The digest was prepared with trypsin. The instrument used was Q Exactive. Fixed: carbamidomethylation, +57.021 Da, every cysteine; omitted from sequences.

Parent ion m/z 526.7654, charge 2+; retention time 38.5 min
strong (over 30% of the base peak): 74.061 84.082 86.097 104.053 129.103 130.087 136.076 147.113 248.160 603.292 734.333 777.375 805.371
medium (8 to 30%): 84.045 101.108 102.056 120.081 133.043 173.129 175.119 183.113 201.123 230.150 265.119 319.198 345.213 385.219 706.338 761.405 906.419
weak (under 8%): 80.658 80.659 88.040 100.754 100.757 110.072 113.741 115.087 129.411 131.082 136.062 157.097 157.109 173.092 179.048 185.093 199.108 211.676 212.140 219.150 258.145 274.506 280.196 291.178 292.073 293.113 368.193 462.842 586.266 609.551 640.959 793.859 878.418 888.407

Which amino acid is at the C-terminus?
Lysine, K.

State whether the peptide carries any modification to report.
No, none.

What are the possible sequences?
RIDMSMATK (confident)

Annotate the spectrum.
74.061,imm T
84.082,imm K-NH3
86.097,imm L/I
88.040,imm D
101.108,imm K
104.053,imm M
129.103,y1-H2O
130.087,y1-NH3
147.113,y1
173.092,internal AT
230.150,y2-H2O
248.160,y2
319.198,y3
368.193,b3-NH3
385.219,b3
586.266,b5-NH3
603.292,b5
706.338,a6
734.333,b6
777.375,a7
805.371,b7
878.418,y8-H2O
888.407,b8-H2O
906.419,b8

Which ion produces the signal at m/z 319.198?
The annotation at m/z 319.198 is y3, which stands for the last 3 residues (ATK), charge 1+.

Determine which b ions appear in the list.
b3, b5, b6, b7 and b8.